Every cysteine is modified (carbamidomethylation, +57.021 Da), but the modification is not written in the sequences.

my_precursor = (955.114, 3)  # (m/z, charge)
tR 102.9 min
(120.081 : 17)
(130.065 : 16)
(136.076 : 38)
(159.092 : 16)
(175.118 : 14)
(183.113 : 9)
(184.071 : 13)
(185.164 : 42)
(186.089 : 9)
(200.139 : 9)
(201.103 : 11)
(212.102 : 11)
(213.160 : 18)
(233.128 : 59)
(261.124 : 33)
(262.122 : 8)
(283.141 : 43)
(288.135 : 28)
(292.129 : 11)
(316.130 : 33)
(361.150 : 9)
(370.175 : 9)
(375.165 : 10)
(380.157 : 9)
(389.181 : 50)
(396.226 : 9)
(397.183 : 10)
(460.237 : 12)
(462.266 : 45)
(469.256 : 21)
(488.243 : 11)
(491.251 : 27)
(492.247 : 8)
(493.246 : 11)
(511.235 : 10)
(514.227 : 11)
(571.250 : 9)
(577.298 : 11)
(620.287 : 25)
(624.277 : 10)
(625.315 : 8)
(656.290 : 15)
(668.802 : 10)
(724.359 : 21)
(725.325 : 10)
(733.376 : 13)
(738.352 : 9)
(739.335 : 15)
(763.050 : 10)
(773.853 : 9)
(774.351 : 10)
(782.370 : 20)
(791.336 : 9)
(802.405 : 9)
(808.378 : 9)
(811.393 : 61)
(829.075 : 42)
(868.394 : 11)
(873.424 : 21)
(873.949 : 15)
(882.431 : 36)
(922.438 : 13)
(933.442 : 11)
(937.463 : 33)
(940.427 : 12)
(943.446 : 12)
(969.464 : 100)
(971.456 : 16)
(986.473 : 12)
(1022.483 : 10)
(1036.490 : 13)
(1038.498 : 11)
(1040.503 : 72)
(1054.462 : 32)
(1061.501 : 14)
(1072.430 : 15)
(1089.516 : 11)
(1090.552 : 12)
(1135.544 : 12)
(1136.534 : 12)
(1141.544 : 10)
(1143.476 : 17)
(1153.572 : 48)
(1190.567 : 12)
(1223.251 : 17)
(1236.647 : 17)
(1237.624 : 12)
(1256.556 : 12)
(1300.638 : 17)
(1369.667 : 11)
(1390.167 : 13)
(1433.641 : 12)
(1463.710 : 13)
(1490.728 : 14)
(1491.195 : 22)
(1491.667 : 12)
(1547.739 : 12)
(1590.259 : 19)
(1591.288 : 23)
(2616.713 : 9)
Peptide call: [+42.0106]-WSPTGPGTNNPNANLM[+15.9949]LASASFDSTVR
Confidence: 0.85
Formula: C122H187N35O43S
Calculated monoisotopic mass: 2862.3243 Da
Bond coverage: 16 of 26
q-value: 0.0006
From protein: F-box-like/WD repeat-containing protein TBL1XR1 (Tbl1xr1, Q8BHJ5)
Order not shown by the fragments: W1-S2, P3-T4, P6-G7, T8-N9, P11-L15, S24-V26
Fragment ions: [(120.08, "imm. F"), (159.09, "imm. W"), (175.12, "y1"), (201.10, "a1"), (212.10, "int. GPG"), (283.14, "int. PNA"), (288.14, "a2"), (316.13, "b2"), (397.18, "int. NPNA"), (462.27, "y4"), (514.23, "b4"), (571.25, "b5"), (577.30, "y5"), (724.36, "y6"), (725.33, "b7"), (808.38, "b8-H2O"), (811.39, "y7"), (882.43, "y8"), (940.43, "b9"), (969.46, "y9"), (1022.48, "y10-H2O"), (1040.50, "y10"), (1054.46, "b10"), (1061.50, "y20-NH3^2"), (1089.52, "y21-H2O^2"), (1153.57, "y11"), (1300.64, "y12")]

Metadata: Source species: Mus musculus. Sample conditions: strain: Flp-In T-REx 293; material: cells; genotype: TBLR1 knockout; treatment: bait: wild-type TBLR1-mCherry. Enzyme used for proteolysis: trypsin. Peptide fragmentation: HCD.